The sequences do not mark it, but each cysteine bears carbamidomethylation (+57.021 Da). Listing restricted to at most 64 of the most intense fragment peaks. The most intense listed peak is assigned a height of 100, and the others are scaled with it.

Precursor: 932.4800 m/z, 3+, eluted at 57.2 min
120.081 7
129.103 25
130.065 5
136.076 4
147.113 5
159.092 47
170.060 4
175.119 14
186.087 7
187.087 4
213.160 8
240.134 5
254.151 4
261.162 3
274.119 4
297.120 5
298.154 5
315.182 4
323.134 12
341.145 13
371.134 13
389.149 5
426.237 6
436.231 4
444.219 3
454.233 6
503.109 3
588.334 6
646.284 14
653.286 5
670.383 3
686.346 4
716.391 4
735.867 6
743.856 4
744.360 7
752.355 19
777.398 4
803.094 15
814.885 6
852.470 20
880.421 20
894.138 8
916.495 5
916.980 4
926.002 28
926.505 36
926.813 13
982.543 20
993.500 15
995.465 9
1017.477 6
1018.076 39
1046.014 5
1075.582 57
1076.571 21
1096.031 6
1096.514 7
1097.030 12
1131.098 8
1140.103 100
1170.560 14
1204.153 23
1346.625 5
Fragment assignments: 1140.103 y20++, 1075.582 y19++, 159.092 immonium W, 1018.076 y18++, 926.505 y16++ isotope, 926.002 y16++, 1204.153 y21++, 852.470 y15++, 982.543 y17++, 646.284 b5, 175.119 y1, 926.813 parent-NH3+++, 371.134 b3-H2O, 894.138 y23+++, 213.160 internal VL, 1131.098 y20-H2O++, 120.081 immonium F, 186.087 internal AN, 389.149 b3, 136.076 immonium Y, 274.119 internal SW, 315.182 internal WK, 261.162 internal LF
Peptide candidates:
#1 DSWKEDALFGYQFLNGANPVVLRR, probability 0.90
Error: -0.3 ppm
Intensity explained: 60%
Backbone bonds with an ion: 9 of 23
Source protein: Polyunsaturated fatty acid lipoxygenase ALOX15 (ALOX15, P16050)
Residues: 220-243
Residues the ladder does not order: S2-W3, G10-R23

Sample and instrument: The analysed material came from Homo sapiens. Digestion enzyme: trypsin. Fragmentation: HCD.